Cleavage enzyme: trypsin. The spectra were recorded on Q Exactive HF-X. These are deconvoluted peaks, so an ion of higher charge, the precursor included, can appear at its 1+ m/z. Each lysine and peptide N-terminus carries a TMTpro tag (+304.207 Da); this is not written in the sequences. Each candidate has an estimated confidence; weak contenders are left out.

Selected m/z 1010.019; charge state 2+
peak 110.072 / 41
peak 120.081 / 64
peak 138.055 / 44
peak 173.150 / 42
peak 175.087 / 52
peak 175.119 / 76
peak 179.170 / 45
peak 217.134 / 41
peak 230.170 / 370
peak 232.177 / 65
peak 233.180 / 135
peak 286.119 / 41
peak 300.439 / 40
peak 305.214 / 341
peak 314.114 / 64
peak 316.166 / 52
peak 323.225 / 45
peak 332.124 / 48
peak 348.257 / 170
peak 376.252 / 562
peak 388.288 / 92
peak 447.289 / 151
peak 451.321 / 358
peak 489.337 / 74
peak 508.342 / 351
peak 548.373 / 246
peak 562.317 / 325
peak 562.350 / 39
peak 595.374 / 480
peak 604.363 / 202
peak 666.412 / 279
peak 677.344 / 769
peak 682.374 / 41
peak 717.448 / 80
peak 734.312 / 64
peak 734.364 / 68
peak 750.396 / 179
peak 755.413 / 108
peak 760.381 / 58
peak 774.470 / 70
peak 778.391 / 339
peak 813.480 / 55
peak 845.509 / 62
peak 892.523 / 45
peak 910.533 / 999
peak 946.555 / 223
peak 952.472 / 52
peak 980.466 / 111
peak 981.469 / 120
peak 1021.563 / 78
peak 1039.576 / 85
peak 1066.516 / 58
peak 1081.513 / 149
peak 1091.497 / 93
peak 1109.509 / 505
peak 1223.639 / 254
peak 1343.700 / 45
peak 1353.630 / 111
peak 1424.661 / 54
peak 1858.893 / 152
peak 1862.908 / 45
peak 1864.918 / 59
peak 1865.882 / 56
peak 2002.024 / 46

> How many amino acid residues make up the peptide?
Length: 13 residues.

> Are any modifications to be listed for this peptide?
Yes, the peptide bears oxidation on W6.

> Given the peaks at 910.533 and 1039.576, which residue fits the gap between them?
With a residue mass of 129.043, glutamate (E) matches the gap of 129.043.

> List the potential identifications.
AADDTW(+15.99)EPFASGK
Reliability: high, 90%

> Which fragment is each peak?
910.533 = y(6) | 677.344 = b(4) | 376.252 = b(1) | 1109.509 = b(7) | 595.374 = y(3) | 451.321 = y(1) | 508.342 = y(2) | 305.214 = whole tag | 778.391 = b(5) | 562.317 = b(3) | 666.412 = y(4) | 1223.639 = y(8)-H2O | 750.396 = a(5) | 348.257 = a(1) | 447.289 = b(2) | 1081.513 = a(7) | 981.469 = b(6) isotope | 1353.630 = b(9) | 980.466 = b(6) | 1091.497 = b(7)-H2O | 1039.576 = y(7) | 1021.563 = y(7)-H2O | 120.081 = immonium F | 314.114 = internal W(+15.99)E-H2O | 760.381 = b(5)-H2O | 813.480 = y(5) | 1424.661 = b(10) | 316.166 = internal PFA | 952.472 = a(6) | 332.124 = internal W(+15.99)E | 892.523 = y(6)-H2O

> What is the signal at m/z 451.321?
That peak, m/z 451.321, is y(1): the last residue (K), charge 1+.

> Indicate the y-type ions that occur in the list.
y1, y2, y3, y4, y5, y6 and y7.

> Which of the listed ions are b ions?
b1, b2, b3, b4, b5, b6, b7, b9 and b10.